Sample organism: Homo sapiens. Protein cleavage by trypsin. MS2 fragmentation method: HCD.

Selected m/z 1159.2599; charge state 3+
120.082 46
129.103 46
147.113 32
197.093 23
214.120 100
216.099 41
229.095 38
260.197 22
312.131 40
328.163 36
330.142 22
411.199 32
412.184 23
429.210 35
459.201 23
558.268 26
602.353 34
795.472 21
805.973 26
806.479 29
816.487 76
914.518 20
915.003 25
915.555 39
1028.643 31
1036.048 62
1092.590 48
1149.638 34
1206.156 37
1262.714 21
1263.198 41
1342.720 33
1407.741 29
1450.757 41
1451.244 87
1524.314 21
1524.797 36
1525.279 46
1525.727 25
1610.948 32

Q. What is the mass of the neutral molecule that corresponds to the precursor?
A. First m/z − 1.00728, then × 3: 3474.758 Da.

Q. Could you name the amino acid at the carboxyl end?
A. Lysine, symbol K.

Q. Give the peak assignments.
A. 120.082 is imm F, 129.103 is y1-H2O, 147.113 is y1, 197.093 is b2-NH3, 214.120 is b2, 216.099 is int(NT), 229.095 is int(NN), 260.197 is y2, 312.131 is int(NNT-H2O), 328.163 is b3, 330.142 is int(NNT), 411.199 is b4-H2O, 412.184 is b4-NH3, 429.210 is b4, 558.268 is b5-H2O, 602.353 is y5, 805.973 is y14++, 806.479 is y14++ 13C, 816.487 is y7, 915.555 is y8, 1028.643 is y9, 1036.048 is y18++, 1092.590 is y19++, 1206.156 is y21++, 1342.720 is y23++, 1450.757 is y25++, 1610.948 is y14

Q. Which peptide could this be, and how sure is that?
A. VNNTFSEC(cam)LNLINEGC(cam)PKEDILVTLNDLIK
Confidence in the match: 99%

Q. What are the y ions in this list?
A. y1, y2, y5, y7, y8, y9, y14, y18, y19, y21, y23 and y25.

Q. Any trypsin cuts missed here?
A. 1, namely after K18.

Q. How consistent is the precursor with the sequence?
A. Referenced to the computed m/z of 1159.2531, the error is +5.9 ppm.